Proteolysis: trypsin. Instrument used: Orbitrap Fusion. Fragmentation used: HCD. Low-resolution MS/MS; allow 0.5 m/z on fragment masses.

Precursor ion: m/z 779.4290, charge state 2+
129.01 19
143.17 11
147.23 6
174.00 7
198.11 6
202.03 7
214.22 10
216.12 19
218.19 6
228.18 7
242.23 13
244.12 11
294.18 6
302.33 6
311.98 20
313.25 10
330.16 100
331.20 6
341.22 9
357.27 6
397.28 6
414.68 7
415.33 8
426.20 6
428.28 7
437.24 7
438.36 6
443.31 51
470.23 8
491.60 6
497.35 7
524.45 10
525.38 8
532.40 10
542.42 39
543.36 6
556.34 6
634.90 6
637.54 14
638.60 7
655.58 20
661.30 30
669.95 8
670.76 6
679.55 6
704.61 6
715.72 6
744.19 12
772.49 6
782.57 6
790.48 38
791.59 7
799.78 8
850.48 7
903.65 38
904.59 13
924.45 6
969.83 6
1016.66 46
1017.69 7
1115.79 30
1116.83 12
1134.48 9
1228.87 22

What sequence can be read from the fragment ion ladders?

The precursor ion at m/z 779.4290 carries charge 2+, so its neutral mass is 1556.843 Da.

y fragments, read from the C-terminus, starting with one water and one proton (19.018):
y1 147.23: +128.21 = K/Q
y2 218.19: +70.96 = A
y ion 532.40: +314.21 = perhaps K/Q + W (order unknown)
y ion 661.30: +128.90 = E
y ion 790.48: +129.18 = E
y ion 903.65: +113.17 = L/I
y ion 1016.66: +113.01 = L/I
y ion 1115.79: +99.13 = V
y ion 1228.87: +113.08 = L/I
Step from the final y ion to the whole peptide (MH+): 328.98 = unidentified residues

The b series is read from the N-terminus and starts from a proton (1.007):
b2 202.03: +201.02 = perhaps N + S (order unknown)
b3 330.16: +128.13 = K/Q
b4 443.31: +113.15 = L/I
b5 542.42: +99.11 = V
b6 655.58: +113.16 = L/I

Reading, N- to C-terminus: {201.02}(K/Q)LVLLEE{314.21}A(K/Q) (unresolved stretches are given as masses). Any L could be I.

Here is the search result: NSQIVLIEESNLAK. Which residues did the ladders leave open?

NS accounts for the 201.02 gap (calc. 201.075).
SNL accounts for the 314.21 gap (calc. 314.159).
Whole peptide: calculated 1556.841 Da, measured 1556.843.

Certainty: very high
Peak assignments: y1-18 = 129.01, y1 = 147.23, b2 = 202.03, y2 = 218.19, a3 = 302.33, b3-18 = 311.98, b3-17 or y3-18 = 313.25, b3 = 330.16, a4 = 415.33, b4-17 = 426.20, y4-17 = 428.28, b4 = 443.31, b5-18 = 524.45, y5 = 532.40, b5 = 542.42, b5 iso1 = 543.36, b6-18 = 637.54, b6 = 655.58, y6 = 661.30, y12-18^2 = 669.95, y7-18 = 772.49, y7 = 790.48, y7 iso1 = 791.59, y8 = 903.65, y8 iso1 = 904.59, y9 = 1016.66, y9 iso1 = 1017.69, y10 = 1115.79, y10 iso1 = 1116.83, y11 = 1228.87